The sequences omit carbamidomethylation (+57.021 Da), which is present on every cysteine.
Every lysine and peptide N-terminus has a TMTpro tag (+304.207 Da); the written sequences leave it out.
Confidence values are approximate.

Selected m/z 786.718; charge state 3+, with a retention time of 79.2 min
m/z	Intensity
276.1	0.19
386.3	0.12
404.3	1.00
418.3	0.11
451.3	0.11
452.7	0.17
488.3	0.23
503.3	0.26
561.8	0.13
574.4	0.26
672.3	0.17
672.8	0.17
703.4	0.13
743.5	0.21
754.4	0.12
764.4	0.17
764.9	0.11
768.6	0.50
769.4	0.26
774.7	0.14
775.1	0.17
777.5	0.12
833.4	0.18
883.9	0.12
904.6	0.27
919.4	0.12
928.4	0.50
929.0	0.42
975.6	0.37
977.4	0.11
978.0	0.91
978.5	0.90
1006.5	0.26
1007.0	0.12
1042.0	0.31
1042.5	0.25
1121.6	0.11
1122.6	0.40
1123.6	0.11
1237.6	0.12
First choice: LGASEAAAFDSDESEAVGATR, probability 99%
Molecular formula: C92[13C]7H157N25[15N]2O39 | Theoretical neutral mass: 2357.1308 Da | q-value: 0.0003 | Protein match: Protein KIBRA (WWC1, Q8IX03) | Neutral mass: 2357.132 Da | Order not shown by the fragments: G2-A6, S11-D12, E13-S14, T20-R21
Annotated peaks: 276.1 -> y2+; 404.3 -> y4+; 503.3 -> y5+; 574.4 -> y6+; 703.4 -> y7+; 919.4 -> y9+; 1121.6 -> y11+; 418.3 -> b1+; 833.4 -> b6+; 904.6 -> b7+; 975.6 -> b8+; 488.3 -> b8++; 1122.6 -> b9+; 1237.6 -> b10+; 928.4 -> b16++; 978.0 -> b17++; 1006.5 -> b18++; 1042.0 -> b19++; 386.3 -> y4-H2O+; 754.4 -> y15-H2O++; 883.9 -> b15-H2O++; 1123.6 -> b9+ M+1

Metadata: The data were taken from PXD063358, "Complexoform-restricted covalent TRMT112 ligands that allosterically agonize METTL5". Organism of origin: Homo sapiens. Sample details: strain: Ramos; material: cells; extract: streptavidin enrichment of probe-labelled proteins (protein-directed ABPP); method: TMT multiplex, MS3, Orbitrap; multiplexed conditions: DMSO or competitors FWG-1A, FWG-1B, FWG-2A, FWG-2B (50 µM, 3 h) followed by alkyne probes FWG-3A, FWG-3B, FWG-4A, FWG-4B (10 µM, 1 h); fraction: 03. Enzymatic digestion was performed using trypsin. The experiment used CID for fragmentation. Fragments were measured at unit resolution, so match them within 0.5 m/z.